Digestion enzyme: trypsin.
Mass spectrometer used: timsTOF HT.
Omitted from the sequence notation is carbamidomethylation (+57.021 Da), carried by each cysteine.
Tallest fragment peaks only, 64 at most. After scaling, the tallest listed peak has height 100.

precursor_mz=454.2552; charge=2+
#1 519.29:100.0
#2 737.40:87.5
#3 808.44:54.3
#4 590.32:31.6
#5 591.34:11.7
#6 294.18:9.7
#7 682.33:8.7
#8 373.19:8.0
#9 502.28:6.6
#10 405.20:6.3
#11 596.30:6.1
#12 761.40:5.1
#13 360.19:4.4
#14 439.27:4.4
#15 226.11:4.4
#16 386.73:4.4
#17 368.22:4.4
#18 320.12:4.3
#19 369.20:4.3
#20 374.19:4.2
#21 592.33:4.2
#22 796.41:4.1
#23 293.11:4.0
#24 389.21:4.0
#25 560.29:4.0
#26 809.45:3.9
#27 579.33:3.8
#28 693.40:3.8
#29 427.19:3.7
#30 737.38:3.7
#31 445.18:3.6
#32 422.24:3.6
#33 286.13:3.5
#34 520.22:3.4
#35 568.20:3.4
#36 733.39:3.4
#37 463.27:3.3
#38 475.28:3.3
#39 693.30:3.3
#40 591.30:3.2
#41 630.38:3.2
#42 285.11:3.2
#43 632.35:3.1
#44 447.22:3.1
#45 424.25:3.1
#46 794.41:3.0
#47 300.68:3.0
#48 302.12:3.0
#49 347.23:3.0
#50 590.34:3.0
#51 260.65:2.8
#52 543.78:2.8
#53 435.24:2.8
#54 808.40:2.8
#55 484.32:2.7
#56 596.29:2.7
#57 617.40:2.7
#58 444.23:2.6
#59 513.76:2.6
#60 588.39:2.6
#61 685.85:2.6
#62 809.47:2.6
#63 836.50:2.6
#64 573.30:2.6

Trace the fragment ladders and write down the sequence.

Precursor: m/z 454.2552; charge: 2+; neutral mass: 906.496 Da.

y ions: C-terminus first, starting mass water plus a proton (19.018):
y2 294.18: +275.16 = a gap consistent with F + K
y3 422.24: +128.06 = Q
y4 519.29: +97.05 = P
y5 590.32: +71.03 = A
y6 737.40: +147.08 = F
y7 808.44: +71.04 = A
How far from the last y ion to MH+? 99.06 = V

Result: VAFAPQ[275.16], incomplete where a mass is shown.

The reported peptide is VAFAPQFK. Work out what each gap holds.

FK weighs 275.163, for the gap of 275.16.
Calculated mass 906.496 Da; observed 906.496 Da.

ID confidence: very high
Marked peaks: y2 +FK = 294.18, y3 +Q = 422.24, y4 +P = 519.29, y5 +A = 590.32, y6 +F = 737.40, y6^2 = 369.20, y7 +A = 808.44, b7 = 761.40, y5-17 = 573.30, PQF internal = 373.19, FAPQ internal = 444.23